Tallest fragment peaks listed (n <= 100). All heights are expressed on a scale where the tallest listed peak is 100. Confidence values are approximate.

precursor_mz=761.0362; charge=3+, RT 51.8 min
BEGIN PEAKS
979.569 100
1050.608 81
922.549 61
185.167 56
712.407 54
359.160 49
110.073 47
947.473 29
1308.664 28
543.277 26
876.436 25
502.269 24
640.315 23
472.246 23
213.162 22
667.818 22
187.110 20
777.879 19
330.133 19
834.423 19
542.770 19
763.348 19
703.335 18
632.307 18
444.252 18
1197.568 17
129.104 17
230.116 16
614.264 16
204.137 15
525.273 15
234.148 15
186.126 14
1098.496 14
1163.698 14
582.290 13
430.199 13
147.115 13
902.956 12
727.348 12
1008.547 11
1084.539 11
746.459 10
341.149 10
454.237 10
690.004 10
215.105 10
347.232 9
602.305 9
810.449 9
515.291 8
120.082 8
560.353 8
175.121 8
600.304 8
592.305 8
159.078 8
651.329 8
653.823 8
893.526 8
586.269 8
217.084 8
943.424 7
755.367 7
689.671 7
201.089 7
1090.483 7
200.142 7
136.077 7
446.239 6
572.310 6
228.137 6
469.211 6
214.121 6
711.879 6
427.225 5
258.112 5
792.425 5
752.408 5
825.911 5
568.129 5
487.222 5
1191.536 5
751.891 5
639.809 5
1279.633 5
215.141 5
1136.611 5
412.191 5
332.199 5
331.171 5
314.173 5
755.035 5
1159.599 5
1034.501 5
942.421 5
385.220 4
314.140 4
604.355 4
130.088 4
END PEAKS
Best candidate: DVDFHLGNAEVHALMGENGAGK
ID confidence: 50%
Alternatives: DVDFHIGNAEVHALMGENGAGK (prob. 50%)
Labelled peaks, assuming the first: 110.073 (imm. H); 120.082 (imm. F); 129.104 (y1-18); 130.088 (y1-17); 147.115 (y1); 186.126 (y2-18); 187.110 (a2); 204.137 (y2); 215.105 (b2); 330.133 (b3); 332.199 (y4); 446.239 (y5); 542.770 (y11^2); 586.269 (a5); 592.305 (y12^2); 614.264 (b5); 632.307 (y7); 651.329 (y19^3); 667.818 (b12^2); 689.671 (y20^3); 690.004 (y20^3 13C); 703.335 (b13^2); 727.348 (b6); 755.035 (p-18^3); 755.367 (p-17^3); 763.348 (y8); 777.879 (y16^2); 825.911 (y17-17^2); 834.423 (y17^2); 876.436 (y9); 902.956 (y18^2); 947.473 (y10); 1084.539 (y11); 1098.496 (b10); 1197.568 (b11)
Another precursor seems to contribute: TGAEIAGPIPLPTER (2+), giving 159.078 (b2); 175.121 (y1); 230.116 (b3); 359.160 (b4); 472.246 (b5); 502.269 (y4); 600.304 (b7); 712.407 (y6); 810.449 (b9); 922.549 (y8); 979.569 (y9); 1050.608 (y10); 1163.698 (y11)

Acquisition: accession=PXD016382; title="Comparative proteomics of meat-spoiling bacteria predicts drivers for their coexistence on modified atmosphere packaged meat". Sample details: material: bacterial cells; medium: meat simulation medium; time: exponential growth phase. For digestion, trypsin was used. Mass spectrometer: Q Exactive HF-X. Fragmentation method: HCD.